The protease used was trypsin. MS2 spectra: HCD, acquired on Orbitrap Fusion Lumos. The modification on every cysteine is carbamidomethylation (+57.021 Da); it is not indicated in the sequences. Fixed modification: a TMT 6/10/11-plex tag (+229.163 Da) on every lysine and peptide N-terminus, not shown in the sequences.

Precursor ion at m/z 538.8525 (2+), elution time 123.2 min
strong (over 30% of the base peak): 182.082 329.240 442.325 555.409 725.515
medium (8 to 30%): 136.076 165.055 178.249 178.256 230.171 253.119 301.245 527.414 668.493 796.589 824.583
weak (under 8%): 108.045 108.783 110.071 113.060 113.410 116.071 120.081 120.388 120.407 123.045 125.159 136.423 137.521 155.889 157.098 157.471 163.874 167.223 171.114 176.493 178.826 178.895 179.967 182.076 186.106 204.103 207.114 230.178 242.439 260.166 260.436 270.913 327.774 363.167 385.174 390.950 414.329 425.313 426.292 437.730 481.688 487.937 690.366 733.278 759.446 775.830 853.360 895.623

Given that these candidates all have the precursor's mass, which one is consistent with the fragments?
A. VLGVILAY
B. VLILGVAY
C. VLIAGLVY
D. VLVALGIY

Which one? B, VLILGVAY.

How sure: secure, 99%
Matched peaks: 182.082 y1, 253.119 y2, 329.240 b1, 442.325 b2, 555.409 b3, 668.493 b4, 725.515 b5, 824.583 b6, 895.623 b7, 301.245 a1, 414.329 a2, 527.414 a3, 796.589 a6, 157.098 internal GV, 171.114 internal LG, 136.076 imm. Y, 230.171 whole tag